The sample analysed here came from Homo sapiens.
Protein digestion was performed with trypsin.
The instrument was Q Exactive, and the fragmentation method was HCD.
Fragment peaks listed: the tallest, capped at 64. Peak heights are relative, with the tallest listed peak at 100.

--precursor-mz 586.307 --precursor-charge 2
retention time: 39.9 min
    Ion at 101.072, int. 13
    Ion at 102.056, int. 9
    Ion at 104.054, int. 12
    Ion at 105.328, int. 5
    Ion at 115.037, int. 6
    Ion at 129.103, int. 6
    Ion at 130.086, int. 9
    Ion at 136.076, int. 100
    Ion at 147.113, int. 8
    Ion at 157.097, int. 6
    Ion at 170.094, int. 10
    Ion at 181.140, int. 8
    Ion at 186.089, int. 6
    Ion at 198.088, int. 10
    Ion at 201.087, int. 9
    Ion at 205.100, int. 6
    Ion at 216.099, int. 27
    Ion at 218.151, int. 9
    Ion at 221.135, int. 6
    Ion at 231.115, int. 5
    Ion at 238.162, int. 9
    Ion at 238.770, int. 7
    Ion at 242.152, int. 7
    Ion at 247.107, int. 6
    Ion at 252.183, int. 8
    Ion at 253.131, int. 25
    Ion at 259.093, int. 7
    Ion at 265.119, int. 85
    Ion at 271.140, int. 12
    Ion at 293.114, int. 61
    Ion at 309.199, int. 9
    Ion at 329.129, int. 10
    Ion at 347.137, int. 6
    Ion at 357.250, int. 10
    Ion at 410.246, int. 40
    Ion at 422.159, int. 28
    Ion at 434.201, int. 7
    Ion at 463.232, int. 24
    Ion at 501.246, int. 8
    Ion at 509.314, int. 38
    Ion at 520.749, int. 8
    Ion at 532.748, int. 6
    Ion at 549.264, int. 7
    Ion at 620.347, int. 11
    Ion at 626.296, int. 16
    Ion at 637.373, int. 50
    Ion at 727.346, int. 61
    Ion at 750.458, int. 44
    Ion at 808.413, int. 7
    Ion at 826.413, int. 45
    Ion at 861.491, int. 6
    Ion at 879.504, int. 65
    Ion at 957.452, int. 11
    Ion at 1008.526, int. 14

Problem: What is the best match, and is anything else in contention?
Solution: YEELQVTAGR(+6), probability 0.99

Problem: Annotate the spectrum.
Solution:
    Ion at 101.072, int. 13 immonium Q
    Ion at 102.056, int. 9 immonium E
    Ion at 104.054, int. 12 unassigned
    Ion at 105.328, int. 5 unassigned
    Ion at 115.037, int. 6 unassigned
    Ion at 129.103, int. 6 unassigned
    Ion at 130.086, int. 9 unassigned
    Ion at 136.076, int. 100 immonium Y
    Ion at 147.113, int. 8 unassigned
    Ion at 157.097, int. 6 unassigned
    Ion at 170.094, int. 10 unassigned
    Ion at 181.140, int. 8 y(1)
    Ion at 186.089, int. 6 unassigned
    Ion at 198.088, int. 10 unassigned
    Ion at 201.087, int. 9 unassigned
    Ion at 205.100, int. 6 unassigned
    Ion at 216.099, int. 27 unassigned
    Ion at 218.151, int. 9 unassigned
    Ion at 221.135, int. 6 y(2)-NH3
    Ion at 231.115, int. 5 unassigned
    Ion at 238.162, int. 9 y(2)
    Ion at 238.770, int. 7 unassigned
    Ion at 242.152, int. 7 int LQ
    Ion at 247.107, int. 6 unassigned
    Ion at 252.183, int. 8 unassigned
    Ion at 253.131, int. 25 unassigned
    Ion at 259.093, int. 7 int EE
    Ion at 265.119, int. 85 a(2)
    Ion at 271.140, int. 12 unassigned
    Ion at 293.114, int. 61 b(2)
    Ion at 309.199, int. 9 y(3)
    Ion at 329.129, int. 10 unassigned
    Ion at 347.137, int. 6 unassigned
    Ion at 357.250, int. 10 unassigned
    Ion at 410.246, int. 40 y(4)
    Ion at 422.159, int. 28 b(3)
    Ion at 434.201, int. 7 unassigned
    Ion at 463.232, int. 24 unassigned
    Ion at 501.246, int. 8 unassigned
    Ion at 509.314, int. 38 y(5)
    Ion at 520.749, int. 8 unassigned
    Ion at 532.748, int. 6 unassigned
    Ion at 549.264, int. 7 unassigned
    Ion at 620.347, int. 11 y(6)-NH3
    Ion at 626.296, int. 16 unassigned
    Ion at 637.373, int. 50 y(6)
    Ion at 727.346, int. 61 unassigned
    Ion at 750.458, int. 44 y(7)
    Ion at 808.413, int. 7 unassigned
    Ion at 826.413, int. 45 unassigned
    Ion at 861.491, int. 6 y(8)-H2O
    Ion at 879.504, int. 65 y(8)
    Ion at 957.452, int. 11 unassigned
    Ion at 1008.526, int. 14 y(9)

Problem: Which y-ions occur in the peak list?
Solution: y1, y2, y3, y4, y5, y6, y7, y8 and y9.